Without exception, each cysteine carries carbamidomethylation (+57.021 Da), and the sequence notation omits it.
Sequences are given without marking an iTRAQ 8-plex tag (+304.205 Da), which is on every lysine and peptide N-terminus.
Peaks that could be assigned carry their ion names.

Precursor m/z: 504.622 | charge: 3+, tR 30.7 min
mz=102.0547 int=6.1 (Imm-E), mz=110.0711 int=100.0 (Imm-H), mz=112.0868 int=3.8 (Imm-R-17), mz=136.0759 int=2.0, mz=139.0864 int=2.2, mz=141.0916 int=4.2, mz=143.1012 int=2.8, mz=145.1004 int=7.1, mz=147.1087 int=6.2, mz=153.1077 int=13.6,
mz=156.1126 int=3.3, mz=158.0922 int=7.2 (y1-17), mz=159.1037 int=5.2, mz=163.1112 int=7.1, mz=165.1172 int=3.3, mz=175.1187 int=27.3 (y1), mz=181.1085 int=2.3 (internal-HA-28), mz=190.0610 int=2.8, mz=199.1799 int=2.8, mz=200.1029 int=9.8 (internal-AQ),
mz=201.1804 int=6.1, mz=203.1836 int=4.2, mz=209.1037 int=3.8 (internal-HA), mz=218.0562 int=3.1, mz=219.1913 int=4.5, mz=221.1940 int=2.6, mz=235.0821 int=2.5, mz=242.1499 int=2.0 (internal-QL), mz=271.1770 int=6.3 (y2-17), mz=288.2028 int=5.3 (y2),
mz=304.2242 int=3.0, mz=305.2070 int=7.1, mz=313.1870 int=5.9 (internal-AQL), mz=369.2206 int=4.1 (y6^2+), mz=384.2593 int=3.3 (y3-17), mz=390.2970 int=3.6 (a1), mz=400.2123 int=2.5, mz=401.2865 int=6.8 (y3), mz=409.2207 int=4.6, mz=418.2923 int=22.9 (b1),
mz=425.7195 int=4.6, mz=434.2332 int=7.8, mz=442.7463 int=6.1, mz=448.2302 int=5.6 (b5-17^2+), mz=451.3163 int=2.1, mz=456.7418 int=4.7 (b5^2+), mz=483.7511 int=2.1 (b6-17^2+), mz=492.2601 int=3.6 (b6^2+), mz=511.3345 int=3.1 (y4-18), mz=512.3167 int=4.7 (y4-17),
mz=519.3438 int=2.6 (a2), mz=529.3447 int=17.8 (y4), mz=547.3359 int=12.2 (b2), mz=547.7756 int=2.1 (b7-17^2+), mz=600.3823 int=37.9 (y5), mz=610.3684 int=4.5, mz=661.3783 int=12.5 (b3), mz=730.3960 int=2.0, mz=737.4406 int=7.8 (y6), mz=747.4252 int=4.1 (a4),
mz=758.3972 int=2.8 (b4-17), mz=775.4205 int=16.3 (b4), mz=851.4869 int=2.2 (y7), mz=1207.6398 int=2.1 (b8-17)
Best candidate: LENNHAQLLR (almost certain, 99%)
Modified residues: only the fixed ones | Molecular formula: C58[13C]7H110N21[15N]O19 | Share of listed intensity explained: 74% | Bonds covered: 9 of 9 | Order taken from the database: none

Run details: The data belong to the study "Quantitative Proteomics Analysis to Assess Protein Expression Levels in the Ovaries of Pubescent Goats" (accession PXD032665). organism=Capra hircus. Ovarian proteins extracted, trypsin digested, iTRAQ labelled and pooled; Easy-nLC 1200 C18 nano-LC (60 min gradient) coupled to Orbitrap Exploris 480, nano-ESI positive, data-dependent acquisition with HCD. The sample: strain: Anhui white goat; material: ovary; itraq mix: prepubertal and pubertal ovaries. enzyme=trypsin.